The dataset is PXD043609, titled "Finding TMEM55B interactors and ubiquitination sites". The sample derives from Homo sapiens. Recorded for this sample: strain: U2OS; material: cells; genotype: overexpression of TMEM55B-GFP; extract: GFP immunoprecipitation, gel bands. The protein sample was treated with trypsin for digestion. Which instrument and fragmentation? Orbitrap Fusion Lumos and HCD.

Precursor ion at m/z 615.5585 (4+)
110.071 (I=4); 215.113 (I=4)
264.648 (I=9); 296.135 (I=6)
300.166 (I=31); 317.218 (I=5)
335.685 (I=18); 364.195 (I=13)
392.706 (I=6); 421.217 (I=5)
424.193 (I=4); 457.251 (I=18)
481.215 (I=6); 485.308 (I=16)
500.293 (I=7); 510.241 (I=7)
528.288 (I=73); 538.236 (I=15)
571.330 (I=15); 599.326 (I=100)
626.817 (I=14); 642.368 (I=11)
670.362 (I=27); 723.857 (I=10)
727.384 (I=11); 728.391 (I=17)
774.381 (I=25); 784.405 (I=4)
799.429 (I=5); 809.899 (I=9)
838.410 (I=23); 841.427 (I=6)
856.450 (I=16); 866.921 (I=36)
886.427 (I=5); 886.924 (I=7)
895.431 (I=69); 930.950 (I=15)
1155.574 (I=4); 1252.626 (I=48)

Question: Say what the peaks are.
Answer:
317.218: y3+
485.308: y5+
728.391: y7+
799.429: y8+
856.450: y9+
1155.574: y13+
1252.626: y14+
626.817: y14++
723.857: y16++
774.381: y17++
809.899: y18++
838.410: y19++
866.921: y20++
895.431: y21++
457.251: b5+
528.288: b6+
264.648: b6++
599.326: b7+
300.166: b7++
670.362: b8+
335.685: b8++
727.384: b9+
364.195: b9++
784.405: b10+
392.706: b10++
841.427: b11+
421.217: b11++
886.427: y21-H2O++
886.924: y21-NH3++
500.293: a6+
571.330: a7+
642.368: a8+
296.135: internal TGH
110.071: imm(H)

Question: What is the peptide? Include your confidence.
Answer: RASAAAAAGGGATGHPGGGQGAENPAGLK 99%

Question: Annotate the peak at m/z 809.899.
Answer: The signal at m/z 809.899 corresponds to y18++, namely the last 18 residues (ATGHPGGGQGAENPAGLK), charge 2+.

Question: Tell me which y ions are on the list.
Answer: y3, y5, y7, y8, y9, y13, y14, y16, y17, y18, y19, y20 and y21.

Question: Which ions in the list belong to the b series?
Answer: b5, b6, b7, b8, b9, b10 and b11.

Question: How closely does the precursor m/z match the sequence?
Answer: By calculation the m/z is 615.5588, which means an error of -0.5 ppm.